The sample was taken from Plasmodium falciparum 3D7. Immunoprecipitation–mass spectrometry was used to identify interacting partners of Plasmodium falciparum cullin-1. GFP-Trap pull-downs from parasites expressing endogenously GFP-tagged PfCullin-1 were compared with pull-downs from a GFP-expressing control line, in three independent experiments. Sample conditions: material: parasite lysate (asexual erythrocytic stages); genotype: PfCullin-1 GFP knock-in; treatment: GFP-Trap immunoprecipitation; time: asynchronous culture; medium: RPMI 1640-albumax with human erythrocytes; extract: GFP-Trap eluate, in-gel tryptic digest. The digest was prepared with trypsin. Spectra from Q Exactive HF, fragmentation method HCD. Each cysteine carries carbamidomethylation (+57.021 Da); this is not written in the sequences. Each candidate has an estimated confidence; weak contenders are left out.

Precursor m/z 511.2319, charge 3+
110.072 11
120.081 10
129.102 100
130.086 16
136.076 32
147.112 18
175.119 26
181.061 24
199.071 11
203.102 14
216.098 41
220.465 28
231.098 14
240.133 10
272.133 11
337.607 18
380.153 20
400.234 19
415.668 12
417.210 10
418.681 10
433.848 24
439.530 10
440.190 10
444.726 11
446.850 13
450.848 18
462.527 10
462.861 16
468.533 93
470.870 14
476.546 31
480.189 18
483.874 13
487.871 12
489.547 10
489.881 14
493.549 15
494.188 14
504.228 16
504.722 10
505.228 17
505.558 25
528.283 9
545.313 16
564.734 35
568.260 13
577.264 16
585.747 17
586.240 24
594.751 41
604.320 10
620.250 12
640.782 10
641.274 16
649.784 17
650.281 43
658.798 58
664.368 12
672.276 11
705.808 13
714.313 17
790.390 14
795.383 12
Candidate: SQYEQLAEQNRK with a calcium ion in place of two protons (+37.947 Da) (unlocalised)
Conf.: 0.40
Neutral mass: 1530.674 Da
Identified fragments:
129.102	y1-H2O
130.086	y1-NH3
136.076	imm Y
147.112	y1
199.071	b2-NH3
216.098	b2
400.234	y3-NH3
505.228	p-H2O+++
505.558	p-NH3+++
528.283	y4-NH3
545.313	y4
568.260	y9-H2O++
577.264	y9++
649.784	y10-H2O++
650.281	y10-NH3++
658.798	y10++
714.313	y11-NH3++